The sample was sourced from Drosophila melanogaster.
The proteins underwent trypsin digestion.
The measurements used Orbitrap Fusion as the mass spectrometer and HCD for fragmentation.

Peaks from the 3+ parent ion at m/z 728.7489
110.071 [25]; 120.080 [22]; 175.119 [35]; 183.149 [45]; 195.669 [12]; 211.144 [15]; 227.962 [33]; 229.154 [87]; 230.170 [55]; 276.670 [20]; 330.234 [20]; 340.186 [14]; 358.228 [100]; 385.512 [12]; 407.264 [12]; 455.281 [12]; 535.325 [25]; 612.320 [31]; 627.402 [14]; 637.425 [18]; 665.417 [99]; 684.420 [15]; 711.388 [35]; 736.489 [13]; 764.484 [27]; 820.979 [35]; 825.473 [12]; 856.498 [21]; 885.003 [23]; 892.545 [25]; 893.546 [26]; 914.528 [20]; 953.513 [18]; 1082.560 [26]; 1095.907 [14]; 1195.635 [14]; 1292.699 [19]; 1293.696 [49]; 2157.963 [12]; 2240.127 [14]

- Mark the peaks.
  {"110.071": "imm H", "175.119": "y1", "183.149": "internal PL-CO", "211.144": "internal PL", "230.170": "cleaved tag", "330.234": "a1", "340.186": "internal PIQ[+0.9840]", "358.228": "b1", "407.264": "internal PPLV", "455.281": "b2", "535.325": "internal PPLVQ", "612.320": "y5", "637.425": "a4", "665.417": "b4", "711.388": "y6", "736.489": "a5", "764.484": "b5", "892.545": "b6", "893.546": "b6 13C", "953.513": "y8", "1082.560": "y9", "1195.635": "y10", "1292.699": "y11"}

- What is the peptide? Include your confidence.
  [+229.1629]-QPPLVQPIQ[+0.9840]EIVTAQHR
Est. probability: 0.99